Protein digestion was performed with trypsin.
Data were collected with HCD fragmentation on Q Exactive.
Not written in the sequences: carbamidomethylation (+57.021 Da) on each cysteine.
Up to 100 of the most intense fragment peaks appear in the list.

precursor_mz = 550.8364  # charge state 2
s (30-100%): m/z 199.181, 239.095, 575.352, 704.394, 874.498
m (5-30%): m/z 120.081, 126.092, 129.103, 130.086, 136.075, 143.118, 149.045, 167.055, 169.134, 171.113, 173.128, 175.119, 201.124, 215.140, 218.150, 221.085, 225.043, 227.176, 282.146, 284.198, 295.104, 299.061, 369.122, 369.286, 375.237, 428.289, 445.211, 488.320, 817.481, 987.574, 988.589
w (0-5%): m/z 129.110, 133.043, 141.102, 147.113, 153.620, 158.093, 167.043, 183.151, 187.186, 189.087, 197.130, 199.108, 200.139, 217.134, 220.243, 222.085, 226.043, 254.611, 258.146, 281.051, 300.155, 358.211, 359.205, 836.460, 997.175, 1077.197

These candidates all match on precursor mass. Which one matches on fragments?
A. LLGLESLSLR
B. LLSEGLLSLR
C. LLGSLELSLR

A fits best.

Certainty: high, 99%
Fragment matches:
int(LG-CO): 143.12
y1-NH3+: 158.09
int(LG): 171.11
int(SL-CO): 173.13
y1+: 175.12
a2+: 199.18
int(SL): 201.12
b2+: 227.18
int(GLE-H2O): 282.15
b3+: 284.20
int(GLE): 300.16
y3-NH3+: 358.21
y3+: 375.24
y4+: 488.32
y5+: 575.35
y6+: 704.39
y7+: 817.48
y8+: 874.50
y9+: 987.57